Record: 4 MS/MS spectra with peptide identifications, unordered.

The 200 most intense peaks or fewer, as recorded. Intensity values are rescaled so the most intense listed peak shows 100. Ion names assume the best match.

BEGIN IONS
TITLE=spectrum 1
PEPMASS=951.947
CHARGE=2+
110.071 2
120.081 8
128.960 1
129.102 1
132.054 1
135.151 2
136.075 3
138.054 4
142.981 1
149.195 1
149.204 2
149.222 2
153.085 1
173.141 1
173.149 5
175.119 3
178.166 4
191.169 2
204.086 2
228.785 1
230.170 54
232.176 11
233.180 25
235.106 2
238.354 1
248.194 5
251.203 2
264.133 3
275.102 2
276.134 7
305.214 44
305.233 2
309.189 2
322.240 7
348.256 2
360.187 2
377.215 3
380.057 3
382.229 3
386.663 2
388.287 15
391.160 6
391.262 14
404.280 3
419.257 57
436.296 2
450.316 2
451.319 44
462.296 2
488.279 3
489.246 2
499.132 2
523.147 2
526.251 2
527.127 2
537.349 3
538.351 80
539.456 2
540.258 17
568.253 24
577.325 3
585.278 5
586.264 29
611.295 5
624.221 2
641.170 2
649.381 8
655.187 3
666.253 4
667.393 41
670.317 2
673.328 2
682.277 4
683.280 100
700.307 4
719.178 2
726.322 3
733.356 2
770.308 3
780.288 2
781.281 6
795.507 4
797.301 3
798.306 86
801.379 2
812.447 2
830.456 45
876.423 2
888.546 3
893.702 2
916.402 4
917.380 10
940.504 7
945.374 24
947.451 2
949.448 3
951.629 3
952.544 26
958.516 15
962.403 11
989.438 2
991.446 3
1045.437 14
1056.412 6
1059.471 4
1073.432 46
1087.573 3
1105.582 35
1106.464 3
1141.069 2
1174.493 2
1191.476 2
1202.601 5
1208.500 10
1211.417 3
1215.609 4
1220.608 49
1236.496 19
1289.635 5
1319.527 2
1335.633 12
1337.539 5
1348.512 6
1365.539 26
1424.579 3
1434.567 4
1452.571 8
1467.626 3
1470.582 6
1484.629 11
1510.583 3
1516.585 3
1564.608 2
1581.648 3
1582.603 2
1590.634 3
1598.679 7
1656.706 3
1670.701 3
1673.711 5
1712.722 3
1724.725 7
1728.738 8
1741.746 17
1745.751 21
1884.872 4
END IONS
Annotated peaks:
451.319 y1+
538.351 y2+
667.393 y3+
830.456 y4+
958.516 y5+
1105.582 y6+
1220.608 y7+
1335.633 y8+
1484.629 y9+
419.257 b1+
568.253 b2+
683.280 b3+
798.306 b4+
945.374 b5+
1073.432 b6+
1236.496 b7+
1365.539 b8+
1452.571 b9+
649.381 y3-H2O+
812.447 y4-H2O+
940.504 y5-H2O+
1087.573 y6-H2O+
1202.601 y7-H2O+
666.253 b3-NH3+
780.288 b4-H2O+
781.281 b4-NH3+
1056.412 b6-NH3+
1348.512 b8-NH3+
1434.567 b9-H2O+
391.262 a1+
540.258 a2+
770.308 a4+
917.380 a5+
1045.437 a6+
1208.500 a7+
1337.539 a8+
1424.579 a9+
276.134 FQ internal
380.057 C[+45.9877]N[+0.9840]D internal
391.160 DFQ internal
527.127 C[+45.9877]N[+0.9840]DF internal
120.081 F immonium
136.075 Y immonium
305.214 whole tag
135.151 reporter
Possible identities:
- [+304.2071]-NC[+45.9877]N[+0.9840]DFQYESK[+304.2071] [90%]

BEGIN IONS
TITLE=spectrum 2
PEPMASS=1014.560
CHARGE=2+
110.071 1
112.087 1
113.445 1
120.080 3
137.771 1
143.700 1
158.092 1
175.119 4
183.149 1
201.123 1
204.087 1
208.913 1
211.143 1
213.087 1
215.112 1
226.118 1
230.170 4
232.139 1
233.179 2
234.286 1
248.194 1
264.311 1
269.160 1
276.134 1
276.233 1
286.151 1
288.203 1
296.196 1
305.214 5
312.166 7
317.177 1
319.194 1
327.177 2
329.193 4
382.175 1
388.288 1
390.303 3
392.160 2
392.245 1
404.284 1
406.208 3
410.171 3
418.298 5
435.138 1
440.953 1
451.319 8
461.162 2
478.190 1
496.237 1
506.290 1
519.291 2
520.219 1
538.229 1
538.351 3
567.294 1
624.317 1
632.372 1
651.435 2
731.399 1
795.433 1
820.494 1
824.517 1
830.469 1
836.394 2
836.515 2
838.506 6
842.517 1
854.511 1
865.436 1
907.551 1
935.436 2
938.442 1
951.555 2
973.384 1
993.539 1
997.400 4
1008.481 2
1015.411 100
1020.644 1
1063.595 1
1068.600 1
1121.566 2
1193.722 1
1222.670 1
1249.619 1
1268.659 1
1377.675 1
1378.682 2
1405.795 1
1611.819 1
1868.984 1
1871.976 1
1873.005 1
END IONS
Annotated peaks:
451.319 y1+
538.351 y2+
651.435 y3+
836.515 y5+
907.551 y6+
1020.644 y7+
418.298 b1+
567.294 b2+
624.317 b3+
836.394 b5+
1008.481 b7+
1121.566 b8+
1249.619 b10+
1377.675 b11+
390.303 a1+
305.214 whole tag
Possible identities:
- [+304.2071]-IC[+45.9877]GPDTALAGQISK[+304.2071] [90%]

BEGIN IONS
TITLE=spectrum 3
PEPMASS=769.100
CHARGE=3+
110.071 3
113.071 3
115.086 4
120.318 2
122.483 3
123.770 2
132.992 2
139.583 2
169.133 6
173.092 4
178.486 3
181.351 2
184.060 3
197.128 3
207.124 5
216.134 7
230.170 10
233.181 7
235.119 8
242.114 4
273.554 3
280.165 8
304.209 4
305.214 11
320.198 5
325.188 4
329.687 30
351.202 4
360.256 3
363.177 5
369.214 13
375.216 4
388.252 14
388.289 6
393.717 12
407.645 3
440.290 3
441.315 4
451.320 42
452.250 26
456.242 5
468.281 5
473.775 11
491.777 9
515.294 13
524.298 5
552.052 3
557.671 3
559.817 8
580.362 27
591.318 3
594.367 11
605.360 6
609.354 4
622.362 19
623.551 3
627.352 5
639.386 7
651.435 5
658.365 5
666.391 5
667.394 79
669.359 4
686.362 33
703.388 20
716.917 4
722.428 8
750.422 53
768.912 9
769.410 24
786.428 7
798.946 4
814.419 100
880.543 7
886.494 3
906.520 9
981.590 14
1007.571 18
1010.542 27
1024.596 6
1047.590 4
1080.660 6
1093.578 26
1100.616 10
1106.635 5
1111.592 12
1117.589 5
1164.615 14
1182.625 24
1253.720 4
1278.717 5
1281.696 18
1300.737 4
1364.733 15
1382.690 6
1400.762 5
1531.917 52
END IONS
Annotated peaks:
451.320 y1+
580.362 y2+
667.394 y3+
452.250 b1+
686.362 b3+
814.419 b4+
456.242 b5++
1010.542 b6+
1111.592 b7+
1182.625 b8+
1281.696 b9+
622.362 b3-CH4SO+
750.422 b4-CH4SO+
1047.590 b7-CH4SO+
1093.578 b7-H2O+
1164.615 b8-H2O+
1364.733 b10-H2O+
658.365 a3+
786.428 a4+
169.133 PV-CO internal
173.092 TA internal
197.128 PV internal
207.124 PH-CO internal
235.119 PH internal
325.188 QPV internal
363.177 PHQ internal
369.214 PVTA internal
468.281 PVTAV internal
110.071 H immonium
305.214 whole tag
Possible identities:
- [+304.2071]-M[+15.9949]PHQPVTAVTRVSEK[+304.2071] with an M+1 precursor [85%]

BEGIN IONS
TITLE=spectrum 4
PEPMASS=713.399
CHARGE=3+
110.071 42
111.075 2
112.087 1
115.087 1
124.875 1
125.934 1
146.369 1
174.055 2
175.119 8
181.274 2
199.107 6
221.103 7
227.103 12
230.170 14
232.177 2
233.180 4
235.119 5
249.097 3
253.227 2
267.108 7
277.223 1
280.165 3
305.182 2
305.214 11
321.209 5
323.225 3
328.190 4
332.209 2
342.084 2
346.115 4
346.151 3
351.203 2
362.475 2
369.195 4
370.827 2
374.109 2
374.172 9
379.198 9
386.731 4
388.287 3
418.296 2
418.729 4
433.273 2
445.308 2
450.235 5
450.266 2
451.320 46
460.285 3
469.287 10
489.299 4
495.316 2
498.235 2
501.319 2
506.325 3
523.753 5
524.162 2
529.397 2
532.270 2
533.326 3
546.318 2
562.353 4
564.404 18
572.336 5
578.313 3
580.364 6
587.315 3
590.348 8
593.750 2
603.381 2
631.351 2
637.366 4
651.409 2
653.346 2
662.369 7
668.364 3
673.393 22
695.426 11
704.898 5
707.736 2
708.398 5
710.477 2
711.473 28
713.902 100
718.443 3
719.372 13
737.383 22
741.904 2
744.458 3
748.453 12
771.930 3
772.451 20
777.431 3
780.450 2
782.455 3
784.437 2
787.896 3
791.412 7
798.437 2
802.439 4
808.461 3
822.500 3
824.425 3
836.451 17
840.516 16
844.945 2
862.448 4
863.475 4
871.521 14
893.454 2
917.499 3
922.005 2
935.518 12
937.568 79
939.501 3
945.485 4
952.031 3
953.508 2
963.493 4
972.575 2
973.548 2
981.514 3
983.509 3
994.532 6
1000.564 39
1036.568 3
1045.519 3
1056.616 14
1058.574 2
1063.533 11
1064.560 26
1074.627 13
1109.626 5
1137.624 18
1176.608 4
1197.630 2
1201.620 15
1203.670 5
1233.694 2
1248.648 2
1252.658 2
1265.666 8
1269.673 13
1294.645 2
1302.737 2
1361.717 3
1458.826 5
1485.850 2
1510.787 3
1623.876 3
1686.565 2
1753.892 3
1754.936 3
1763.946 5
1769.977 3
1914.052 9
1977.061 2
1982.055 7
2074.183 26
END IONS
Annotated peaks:
451.320 y1+
564.404 y2+
711.473 y3+
840.516 y4+
937.568 y5+
469.287 y5++
1074.627 y6+
1203.670 y7+
1302.737 y8+
489.299 b2+
590.348 b3+
737.383 b4+
836.451 b5+
935.518 b6+
1064.560 b7+
1201.620 b8+
787.896 b11++
822.500 y4-H2O+
460.285 y5-H2O++
1056.616 y6-H2O+
572.336 b3-H2O+
719.372 b4-H2O+
772.451 b5-CH4SO+
871.521 b6-CH4SO+
1000.564 b7-CH4SO+
1137.624 b8-CH4SO+
1510.787 b11-CH4SO+
1623.876 b12-CH4SO+
562.353 a3+
808.461 a5+
1036.568 a7+
199.107 PE-CO internal
227.103 PE internal
235.119 HP internal
249.097 EH-H2O internal
267.108 EH internal
374.172 PEF internal
110.071 H immonium
305.214 whole tag
111.075 H immonium isotope
Possible identities:
- [+304.2071]-PSTM[+15.9949]VVEHPEFLK[+304.2071] [99%]

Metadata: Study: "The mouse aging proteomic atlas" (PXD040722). This sample is of Mus musculus origin. The peptides come from proteins digested with trypsin. Source instrument: Orbitrap Fusion Lumos.